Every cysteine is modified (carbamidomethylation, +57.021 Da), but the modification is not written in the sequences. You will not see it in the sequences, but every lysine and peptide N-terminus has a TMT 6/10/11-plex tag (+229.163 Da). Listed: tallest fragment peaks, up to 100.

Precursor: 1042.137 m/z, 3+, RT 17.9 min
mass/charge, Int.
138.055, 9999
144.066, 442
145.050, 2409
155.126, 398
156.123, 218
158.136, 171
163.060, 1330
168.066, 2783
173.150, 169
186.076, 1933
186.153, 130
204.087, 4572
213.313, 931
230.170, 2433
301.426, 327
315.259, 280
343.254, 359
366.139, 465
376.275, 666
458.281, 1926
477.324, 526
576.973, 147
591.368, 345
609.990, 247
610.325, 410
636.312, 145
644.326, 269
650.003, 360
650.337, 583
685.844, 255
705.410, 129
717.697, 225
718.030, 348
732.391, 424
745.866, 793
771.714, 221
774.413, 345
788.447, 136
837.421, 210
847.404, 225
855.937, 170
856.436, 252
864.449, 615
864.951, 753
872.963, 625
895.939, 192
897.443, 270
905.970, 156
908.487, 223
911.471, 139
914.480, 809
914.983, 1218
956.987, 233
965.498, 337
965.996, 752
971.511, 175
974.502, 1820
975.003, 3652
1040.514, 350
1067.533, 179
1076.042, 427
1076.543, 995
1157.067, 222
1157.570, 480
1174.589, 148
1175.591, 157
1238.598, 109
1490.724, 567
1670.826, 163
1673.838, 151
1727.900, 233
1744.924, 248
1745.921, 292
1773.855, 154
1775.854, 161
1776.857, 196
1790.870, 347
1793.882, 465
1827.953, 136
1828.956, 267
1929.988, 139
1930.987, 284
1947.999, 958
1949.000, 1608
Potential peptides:
#1 LDCRHEN[Glycan:HexNAc2Hex6]NTK as its M+1 isotope	90%
Mods: an N-glycan of composition HexNAc2Hex6 on N7 | Elemental formula: C118[13C]8H209N23[15N]2O63S | Monoisotopic mass: 3122.3849 Da | Share of listed intensity explained: 69% | Bond coverage: 8 of 9 | Taxon: Mus musculus | Observed mass: 3123.389 Da (M+1 peak)
Peak identities: y1 = 376.28, y2 = 477.32, y3 = 591.37, y4 = 705.41, y6 = 971.51, y8^2 = 644.33, b1 = 343.25, b2 = 458.28, b4 = 774.41, b5 = 911.47, b6 = 1040.51, a1 = 315.26, oxonium HexNAc fragment = 138.06, oxonium HexNAc fragment = 144.07, oxonium HexNAc-2H2O = 168.07, oxonium HexNAc-H2O = 186.08, oxonium HexNAc = 204.09, oxonium HexHexNAc = 366.14, Y1^3 = 650.00, Y2^3 = 717.70, Y3^3 = 771.71, Y0^2 = 872.96, Y1^2 = 974.50, Y2^2 = 1076.04, Y3^2 = 1157.07, Y0 = 1744.92, Y1 = 1948.00, intact tag = 230.17, Y1^3 13C = 650.34, Y2^3 13C = 718.03, Y1^2 13C = 975.00, Y2^2 13C = 1076.54, Y3^2 13C = 1157.57, Y0 13C = 1745.92, Y1 13C = 1949.00

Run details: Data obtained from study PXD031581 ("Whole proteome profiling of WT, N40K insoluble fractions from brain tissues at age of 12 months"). The sample material stems from Mus musculus. The sample: run type: fraction series; material: hippocampus; time: 12 months of age; extract: RIPA-insoluble fraction (8 M urea, 2% SDS); tmt mix: wild type and N40K transgenic; fraction: 36. The protease here was trypsin. Instrument: Q Exactive HF (fragmentation by HCD).